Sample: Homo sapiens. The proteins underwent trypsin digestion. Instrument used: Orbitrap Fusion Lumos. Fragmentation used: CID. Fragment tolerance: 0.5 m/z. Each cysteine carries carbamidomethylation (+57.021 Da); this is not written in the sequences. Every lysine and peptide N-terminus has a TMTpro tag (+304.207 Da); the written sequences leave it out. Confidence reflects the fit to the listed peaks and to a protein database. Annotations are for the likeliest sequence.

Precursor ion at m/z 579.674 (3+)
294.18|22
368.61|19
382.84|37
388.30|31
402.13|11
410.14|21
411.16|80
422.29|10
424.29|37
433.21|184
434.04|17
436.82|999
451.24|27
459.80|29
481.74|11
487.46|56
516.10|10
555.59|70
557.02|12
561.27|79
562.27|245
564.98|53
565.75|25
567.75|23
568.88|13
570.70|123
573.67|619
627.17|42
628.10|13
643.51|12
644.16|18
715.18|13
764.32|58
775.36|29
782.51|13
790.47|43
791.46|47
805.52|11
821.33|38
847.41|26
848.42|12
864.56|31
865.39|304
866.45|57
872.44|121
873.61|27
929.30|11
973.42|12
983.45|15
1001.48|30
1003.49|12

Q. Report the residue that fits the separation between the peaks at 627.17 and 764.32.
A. Measured gap 137.15 versus residue mass 137.06: a match to histidine (H).

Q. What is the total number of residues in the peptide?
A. A total of 10 residues.

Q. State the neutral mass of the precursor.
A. It comes to 1736.000 Da, via (m/z − 1.00728) × 3.

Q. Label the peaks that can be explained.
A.
451.24	y1 +K
775.36	y4 +PVQ
388.30	y4++
872.44	y5 +P
436.82	y5++
487.46	y6++ +T
627.17	b3 +QGH
764.32	b4 +H
865.39	b5 +T
561.27	y2-H2O
562.27	y2-NH3
847.41	b5-H2O
570.70	b8-H2O++
433.21	b1 or b5++
573.67	precursor-H2O+++
628.10	b3 isotope
848.42	b5-H2O isotope
866.45	b5 isotope
873.61	y5 isotope

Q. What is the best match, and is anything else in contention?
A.
#1 QGHHTPPVQK	0.99

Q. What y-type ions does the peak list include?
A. y1, y4, y5 and y6.